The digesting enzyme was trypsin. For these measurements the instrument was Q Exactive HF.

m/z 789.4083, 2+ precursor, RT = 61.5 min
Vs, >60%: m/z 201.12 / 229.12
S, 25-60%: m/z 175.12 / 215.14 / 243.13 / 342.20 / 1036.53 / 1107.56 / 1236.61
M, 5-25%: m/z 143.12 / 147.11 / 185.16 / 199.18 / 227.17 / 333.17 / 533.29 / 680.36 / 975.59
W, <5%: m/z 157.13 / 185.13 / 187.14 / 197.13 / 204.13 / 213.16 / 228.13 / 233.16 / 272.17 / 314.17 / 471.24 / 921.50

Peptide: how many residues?
Peptide length = 15 residues.

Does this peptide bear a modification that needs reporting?
Yes. To be listed: deamidation on N6 and deamidation on Q13.

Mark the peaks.
  147.11 y1
  157.13 int(AI-CO)
  185.13 int(AI)
  199.18 int(LL-CO)
  201.12 a2
  204.13 y2
  215.14 int(LE-CO)
  227.17 int(LL)
  229.12 b2
  243.13 int(LE)
  314.17 int(LEA)
  333.17 y3
  342.20 b3
  471.24 b4
  533.29 y5
  680.36 y6
  921.50 y9
  1036.53 y10
  1107.56 y11
  1236.61 y12

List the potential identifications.
DLLEAN[Deamidated]GAIFTVQ[Deamidated]GK (firm)